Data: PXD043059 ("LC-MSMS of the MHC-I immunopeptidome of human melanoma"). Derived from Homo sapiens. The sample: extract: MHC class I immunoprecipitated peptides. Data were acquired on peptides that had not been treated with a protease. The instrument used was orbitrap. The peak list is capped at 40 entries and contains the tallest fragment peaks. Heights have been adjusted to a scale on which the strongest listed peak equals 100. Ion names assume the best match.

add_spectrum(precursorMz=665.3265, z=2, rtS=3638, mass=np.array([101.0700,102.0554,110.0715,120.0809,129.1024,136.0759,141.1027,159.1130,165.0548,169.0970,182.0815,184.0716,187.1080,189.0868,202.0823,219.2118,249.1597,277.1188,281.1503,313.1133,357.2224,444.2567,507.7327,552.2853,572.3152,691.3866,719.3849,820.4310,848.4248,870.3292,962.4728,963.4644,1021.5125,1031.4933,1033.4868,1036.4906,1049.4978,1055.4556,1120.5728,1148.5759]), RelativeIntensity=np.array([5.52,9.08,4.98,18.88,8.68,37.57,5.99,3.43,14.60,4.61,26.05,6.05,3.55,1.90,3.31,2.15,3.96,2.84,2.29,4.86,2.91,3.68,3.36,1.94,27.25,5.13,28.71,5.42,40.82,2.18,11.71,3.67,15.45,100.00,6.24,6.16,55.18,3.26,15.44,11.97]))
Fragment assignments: 1031.4933 (b9-H2O) | 1049.4978 (b9) | 848.4248 (b7) | 136.0759 (immonium Y) | 719.3849 (b6) | 572.3152 (b5) | 182.0815 (y1) | 120.0809 (immonium F) | 1021.5125 (a9) | 1120.5728 (a10) | 1148.5759 (b10) | 962.4728 (b8) | 102.0554 (immonium E) | 184.0716 (internal NS-H2O) | 101.0700 (immonium Q) | 820.4310 (a7) | 691.3866 (a6) | 169.0970 (internal SV-H2O) | 444.2567 (b4) | 187.1080 (internal SV) | 159.1130 (internal SV-CO) | 202.0823 (internal NS) | 357.2224 (b3) | 277.1188 (internal FE) | 281.1503 (y2)
Call: RLSSQFENSVY (prob. 99%)
Molecular formula: C58H88N16O20
Calculated monoisotopic mass: 1328.6361 Da